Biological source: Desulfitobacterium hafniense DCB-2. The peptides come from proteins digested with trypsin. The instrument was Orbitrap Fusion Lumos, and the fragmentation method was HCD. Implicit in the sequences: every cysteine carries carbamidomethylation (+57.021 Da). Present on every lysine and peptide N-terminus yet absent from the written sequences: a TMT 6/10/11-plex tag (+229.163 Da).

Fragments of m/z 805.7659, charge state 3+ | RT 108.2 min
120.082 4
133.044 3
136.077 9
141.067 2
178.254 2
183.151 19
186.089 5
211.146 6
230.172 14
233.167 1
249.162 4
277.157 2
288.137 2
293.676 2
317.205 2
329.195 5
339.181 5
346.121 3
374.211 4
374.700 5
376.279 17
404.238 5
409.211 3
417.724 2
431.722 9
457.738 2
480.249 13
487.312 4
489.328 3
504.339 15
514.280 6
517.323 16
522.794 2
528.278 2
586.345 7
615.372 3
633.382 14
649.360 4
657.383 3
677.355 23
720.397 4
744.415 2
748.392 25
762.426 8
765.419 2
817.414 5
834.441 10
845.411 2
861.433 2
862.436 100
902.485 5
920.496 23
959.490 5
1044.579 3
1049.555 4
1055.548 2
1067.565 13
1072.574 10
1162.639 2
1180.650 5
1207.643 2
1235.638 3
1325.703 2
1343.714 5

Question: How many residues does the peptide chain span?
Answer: 17 residues.

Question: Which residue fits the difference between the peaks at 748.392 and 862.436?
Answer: For a gap of 114.044, the match is asparagine (N), with residue mass 114.043.

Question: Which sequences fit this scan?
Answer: SSLCANPIYLFGTEEQK
Reliability: high, 99%

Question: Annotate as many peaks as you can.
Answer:
120.08 → imm(F)
133.04 → imm(C(cam))
136.08 → imm(Y)
183.15 → PI-CO internal
186.09 → AN internal
211.15 → PI internal
230.17 → whole tag
249.16 → IY-CO internal
277.16 → IY internal
317.21 → b1
346.12 → CAN internal
374.21 → PIY internal
376.28 → y1
404.24 → b2
487.31 → y2-NH3
489.33 → a3
504.34 → y2
517.32 → b3
615.37 → y3-H2O
633.38 → y3
649.36 → a4
677.36 → b4
720.40 → y10-NH3++
744.42 → y4-H2O
748.39 → b5
762.43 → y4
834.44 → a6
845.41 → b6-NH3
862.44 → b6
902.49 → y6-H2O
920.50 → y6
959.49 → b7
1044.58 → a8
1049.56 → y7-H2O
1055.55 → b8-NH3
1067.57 → y7
1072.57 → b8
1162.64 → y8-H2O
1180.65 → y8
1207.64 → a9
1235.64 → b9
1325.70 → y9-H2O
1343.71 → y9

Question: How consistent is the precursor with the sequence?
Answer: Compared with the calculated m/z (805.7592), the error amounts to +8.3 ppm.

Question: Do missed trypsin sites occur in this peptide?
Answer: Missed cleavages: none.

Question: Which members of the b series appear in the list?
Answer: b1, b2, b3, b4, b5, b6, b7, b8 and b9.